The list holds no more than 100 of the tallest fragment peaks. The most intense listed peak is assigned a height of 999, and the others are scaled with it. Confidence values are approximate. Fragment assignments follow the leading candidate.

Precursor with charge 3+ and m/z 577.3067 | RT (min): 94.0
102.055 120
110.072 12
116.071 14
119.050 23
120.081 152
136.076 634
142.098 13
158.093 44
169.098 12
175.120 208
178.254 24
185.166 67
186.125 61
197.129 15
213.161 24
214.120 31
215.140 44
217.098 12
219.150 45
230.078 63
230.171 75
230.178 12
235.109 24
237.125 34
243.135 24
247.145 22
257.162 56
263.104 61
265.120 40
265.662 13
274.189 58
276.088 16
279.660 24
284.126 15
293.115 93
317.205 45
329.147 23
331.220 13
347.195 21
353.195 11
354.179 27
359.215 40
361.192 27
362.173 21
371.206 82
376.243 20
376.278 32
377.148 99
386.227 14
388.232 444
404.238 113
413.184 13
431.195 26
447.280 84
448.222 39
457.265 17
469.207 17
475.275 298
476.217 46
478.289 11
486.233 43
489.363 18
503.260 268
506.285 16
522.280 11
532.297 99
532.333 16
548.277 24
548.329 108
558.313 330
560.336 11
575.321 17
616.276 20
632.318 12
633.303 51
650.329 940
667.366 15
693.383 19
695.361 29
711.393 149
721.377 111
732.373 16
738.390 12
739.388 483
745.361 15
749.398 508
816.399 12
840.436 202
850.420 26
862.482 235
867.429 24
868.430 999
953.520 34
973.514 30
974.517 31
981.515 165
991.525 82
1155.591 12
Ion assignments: 102.06 Imm-E; 120.08 Imm-F; 136.08 Imm-Y; 158.09 y1-NH3; 175.12 y1; 185.17 internal LV-CO; 186.13 internal NV-CO; 213.16 internal LV; 214.12 internal NV; 215.14 internal EL-CO; 219.15 internal VF-CO; 230.08 internal DN; 230.17 whole tag; 235.11 internal FD-CO; 237.13 internal TY-CO; 243.14 internal EL; 247.15 internal VF; 257.16 y2-NH3; 263.10 internal FD; 265.12 internal TY; 274.19 y2; 293.12 internal YE; 317.21 b1; 329.15 internal DNV; 362.17 internal VFD; 371.21 y3-NH3; 376.24 a2; 377.15 internal FDN; 386.23 b2-H2O; 388.23 y3; 404.24 b2; 447.28 a3; 457.27 b3-H2O; 475.28 b3; 476.22 internal VFDN; 486.23 y4-NH3; 503.26 y4; 558.31 b4-H2O; 632.32 y5-H2O; 633.30 y5-NH3; 650.33 y5; 711.39 a5; 721.38 b5-H2O; 732.37 y6-NH3; 739.39 b5; 749.40 y6; 840.44 a6; 850.42 b6-H2O; 862.48 y7; 868.43 b6; 953.52 a7; 973.51 y8-H2O; 974.52 y8-H2O M+1; 981.52 b7; 991.53 y8
Top candidate: (+229.16)-SSATYELVFDNVR
Reliability: confident
Formula: C74[13C]4H121N18[15N]O25
Mass error: +5.6 ppm
Matched intensity: 89%
Backbone bonds with an ion: 11 of 12
Neutral mass: 1728.898 Da
Residues whose order the peaks leave open: T4-Y5

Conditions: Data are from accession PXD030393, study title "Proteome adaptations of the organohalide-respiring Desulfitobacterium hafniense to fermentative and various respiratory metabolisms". The specimen is from Desulfitobacterium hafniense DCB-2. Experimental condition: strain: DCB-2; material: cells; extract: OFF-Gel peptide fraction; fraction: 02. Cleaved with trypsin. Instrument = Orbitrap Fusion Lumos; fragmentation = HCD.